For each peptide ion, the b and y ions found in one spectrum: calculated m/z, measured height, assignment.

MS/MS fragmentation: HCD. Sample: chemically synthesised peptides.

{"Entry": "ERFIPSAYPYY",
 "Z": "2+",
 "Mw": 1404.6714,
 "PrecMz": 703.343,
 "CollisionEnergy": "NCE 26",
 "msms": [[182.081, 40, "y1"], [286.151, 4, "b2"], [345.145, 67, "y2"], [401.216, 17, "b7^2+"], [433.219, 6, "b3"], [442.197, 579, "y3"], [482.748, 84, "b8^2+"], [531.274, 89, "b9^2+"], [546.303, 114, "b4"], [605.261, 58, "y4"], [612.806, 11, "b10^2+"], [643.356, 8, "b5"], [730.388, 15, "b6"], [801.425, 170, "b7"], [860.383, 54, "y7"], [964.489, 1000, "b8"], [1224.605, 58, "b10"]]}

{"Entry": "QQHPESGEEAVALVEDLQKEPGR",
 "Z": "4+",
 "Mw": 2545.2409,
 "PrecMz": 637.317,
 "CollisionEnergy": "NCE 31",
 "msms": [[175.119, 40, "y1"], [329.193, 390, "y3"], [394.183, 91, "b3"], [414.240, 43, "y7^2+"], [447.191, 149, "b8^2+"], [458.236, 190, "y4"], [471.754, 62, "y8^2+"], [511.712, 246, "b9^2+"], [536.275, 245, "y9^2+"], [547.231, 292, "b10^2+"], [585.809, 498, "y10^2+"], [596.765, 65, "b11^2+"], [620.279, 35, "b5"], [642.351, 622, "y11^2+"], [677.870, 1000, "y12^2+"], [714.389, 108, "y6"], [718.362, 35, "y20^3+"], [727.404, 314, "y13^2+"], [762.923, 191, "y14^2+"], [764.332, 43, "b7"], [827.473, 160, "y7"], [893.375, 96, "b8"], [942.500, 125, "y8"], [1022.417, 106, "b9"], [1071.543, 219, "y9"], [1093.454, 211, "b10"], [1170.611, 92, "y10"]]}

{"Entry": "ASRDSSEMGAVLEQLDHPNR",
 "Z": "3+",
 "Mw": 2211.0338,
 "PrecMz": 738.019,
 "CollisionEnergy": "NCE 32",
 "msms": [[175.119, 165, "y1"], [262.140, 207, "y4^2+"], [289.162, 39, "y2"], [319.654, 28, "y5^2+"], [376.196, 35, "y6^2+"], [386.215, 724, "y3"], [440.225, 47, "y7^2+"], [461.190, 279, "b9^2+"], [496.709, 412, "b10^2+"], [504.746, 129, "y8^2+"], [523.274, 1000, "y4"], [546.243, 127, "b11^2+"], [561.289, 220, "y9^2+"], [610.823, 89, "y10^2+"], [638.300, 358, "y5"], [733.311, 236, "b7"], [751.385, 323, "y6"], [864.352, 93, "b8"], [879.443, 453, "y7"], [913.921, 94, "b17^2+"], [921.373, 312, "b9"], [992.410, 938, "b10"], [1008.486, 581, "y8"], [1019.468, 89, "b19^2+"], [1091.479, 650, "b11"], [1121.570, 429, "y9"], [1204.563, 112, "b12"], [1220.638, 110, "y10"], [1333.605, 146, "b13"], [1689.775, 35, "b16"]]}

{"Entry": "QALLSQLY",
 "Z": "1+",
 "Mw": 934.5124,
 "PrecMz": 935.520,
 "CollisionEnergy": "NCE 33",
 "msms": [[182.081, 67, "y1"], [200.103, 336, "b2"], [313.187, 1000, "b3"], [423.224, 36, "y3"], [426.271, 213, "b4"], [510.256, 144, "y4"], [513.303, 118, "b5"], [623.340, 190, "y5"], [641.362, 116, "b6"], [736.424, 80, "y6"], [754.446, 49, "b7"]]}

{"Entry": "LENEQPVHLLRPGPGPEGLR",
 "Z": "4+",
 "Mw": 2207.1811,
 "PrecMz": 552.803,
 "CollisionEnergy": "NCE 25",
 "msms": [[175.119, 6, "y1"], [243.134, 247, "b2"], [286.164, 4, "y5^2+"], [345.224, 9, "y3"], [357.177, 18, "b3"], [440.238, 4, "y9^2+"], [466.937, 32, "y13^3+"], [474.233, 6, "b8^2+"], [486.219, 7, "b4"], [518.288, 12, "y10^2+"], [532.311, 94, "y15^3+"], [574.830, 23, "y11^2+"], [574.997, 32, "y16^3+"], [614.278, 16, "b5"], [618.011, 63, "y17^3+"], [621.995, 11, "b17^3+"], [631.372, 35, "y12^2+"], [656.025, 1000, "y18^3+"], [699.040, 505, "y19^3+"], [699.902, 53, "y13^2+"], [749.436, 9, "y14^2+"], [797.962, 133, "y15^2+"], [861.992, 13, "y16^2+"], [879.468, 5, "y9"]]}

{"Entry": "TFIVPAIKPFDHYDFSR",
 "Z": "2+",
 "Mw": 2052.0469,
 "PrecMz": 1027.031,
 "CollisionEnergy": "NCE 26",
 "msms": [[249.123, 452, "b2"], [262.151, 26, "y2"], [362.207, 729, "b3"], [409.219, 94, "y3"], [461.276, 177, "b4"], [592.262, 56, "y9^2+"], [742.450, 63, "b7"], [796.896, 1000, "y13^2+"], [824.369, 263, "y6"], [846.431, 233, "y14^2+"], [902.973, 75, "y15^2+"], [1183.517, 576, "y9"], [1229.693, 62, "b11"], [1311.612, 189, "y10"], [1424.696, 53, "y11"], [1495.733, 59, "y12"], [1592.786, 708, "y13"], [1691.854, 48, "y14"]]}

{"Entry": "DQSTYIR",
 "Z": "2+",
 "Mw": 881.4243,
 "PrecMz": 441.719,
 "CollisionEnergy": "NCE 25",
 "msms": [[175.119, 90, "y1"], [244.093, 308, "b2"], [276.661, 6, "y4^2+"], [288.203, 90, "y2"], [320.177, 1, "y5^2+"], [331.125, 31, "b3"], [384.206, 9, "y6^2+"], [451.266, 147, "y3"], [552.314, 235, "y4"], [639.346, 1000, "y5"], [767.405, 3, "y6"]]}

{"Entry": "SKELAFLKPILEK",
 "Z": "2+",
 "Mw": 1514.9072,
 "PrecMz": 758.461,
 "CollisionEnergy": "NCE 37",
 "msms": [[147.113, 243, "y1"], [216.134, 481, "b2"], [276.155, 160, "y2"], [345.177, 413, "b3"], [389.239, 301, "y3"], [458.261, 86, "b4"], [529.298, 104, "b5"], [599.376, 1000, "y5"], [727.471, 239, "y6"], [840.555, 105, "y7"], [987.624, 229, "y8"], [1058.661, 188, "y9"], [1171.745, 59, "y10"], [1300.787, 79, "y11"]]}

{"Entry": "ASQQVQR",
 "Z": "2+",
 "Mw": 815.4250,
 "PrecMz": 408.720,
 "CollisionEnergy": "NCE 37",
 "msms": [[159.076, 210, "b2"], [175.119, 768, "y1"], [287.135, 8, "b3"], [303.178, 658, "y2"], [402.246, 771, "y3"], [415.194, 10, "b4"], [530.305, 1000, "y4"], [658.363, 455, "y5"], [745.395, 177, "y6"]]}

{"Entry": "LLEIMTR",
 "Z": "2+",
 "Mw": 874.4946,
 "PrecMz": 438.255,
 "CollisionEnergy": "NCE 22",
 "msms": [[175.119, 16, "y1"], [227.175, 333, "b2"], [260.649, 1, "y4^2+"], [276.167, 32, "y2"], [325.171, 10, "y5^2+"], [356.218, 96, "b3"], [381.713, 37, "y6^2+"], [407.207, 119, "y3"], [469.302, 12, "b4"], [520.291, 227, "y4"], [600.343, 4, "b5"], [649.334, 1000, "y5"], [762.418, 143, "y6"]]}

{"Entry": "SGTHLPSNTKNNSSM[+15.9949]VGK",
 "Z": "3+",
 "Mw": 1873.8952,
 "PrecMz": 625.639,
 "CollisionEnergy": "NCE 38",
 "msms": [[145.061, 75, "b2"], [147.113, 300, "y1"], [204.134, 643, "y2"], [303.203, 272, "y3"], [383.167, 932, "b4"], [450.238, 299, "y4"], [496.251, 1000, "b5"], [512.265, 74, "b10^2+"], [537.270, 158, "y5"], [624.302, 231, "y6"], [641.806, 78, "y12^2+"], [680.336, 126, "b7"], [690.333, 253, "y13^2+"], [738.345, 243, "y7"], [794.379, 136, "b8"], [852.388, 338, "y8"], [895.427, 112, "b9"], [980.483, 95, "y9"]]}

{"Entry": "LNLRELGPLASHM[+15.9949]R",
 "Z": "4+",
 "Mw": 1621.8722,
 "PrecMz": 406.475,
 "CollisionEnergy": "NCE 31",
 "msms": [[175.119, 331, "y1"], [228.134, 190, "b2"], [230.110, 145, "y3^2+"], [249.163, 41, "b4^2+"], [273.626, 271, "y4^2+"], [276.478, 78, "y7^3+"], [309.145, 238, "y5^2+"], [322.154, 131, "y2"], [341.218, 106, "b3"], [365.687, 155, "y6^2+"], [414.213, 309, "y7^2+"], [428.228, 39, "y11^3+"], [442.724, 218, "y8^2+"], [447.264, 42, "b8^2+"], [459.213, 382, "y3"], [465.922, 208, "y12^3+"], [499.266, 40, "y9^2+"], [503.937, 303, "y13^3+"], [546.245, 805, "y4"], [617.282, 1000, "y5"], [626.362, 239, "b5"], [641.838, 40, "y11^2+"], [698.380, 36, "y12^2+"], [730.366, 305, "y6"], [796.468, 110, "b7"], [893.520, 144, "b8"]]}

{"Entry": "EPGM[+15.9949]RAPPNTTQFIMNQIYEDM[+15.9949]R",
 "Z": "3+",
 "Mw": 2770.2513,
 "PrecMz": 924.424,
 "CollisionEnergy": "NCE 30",
 "msms": [[175.119, 161, "y1"], [322.154, 400, "y2"], [437.181, 230, "y3"], [566.224, 320, "y4"], [648.804, 277, "b12^2+"], [658.298, 319, "b6"], [722.338, 651, "b13^2+"], [729.287, 1000, "y5"], [738.336, 176, "y11^2+"], [778.880, 206, "b14^2+"], [842.371, 481, "y6"], [901.422, 241, "b16^2+"], [965.451, 224, "b17^2+"], [970.430, 328, "y7"], [1084.473, 450, "y8"], [1215.513, 704, "y9"], [1296.600, 204, "b12"], [1328.597, 441, "y10"], [1475.666, 230, "y11"]]}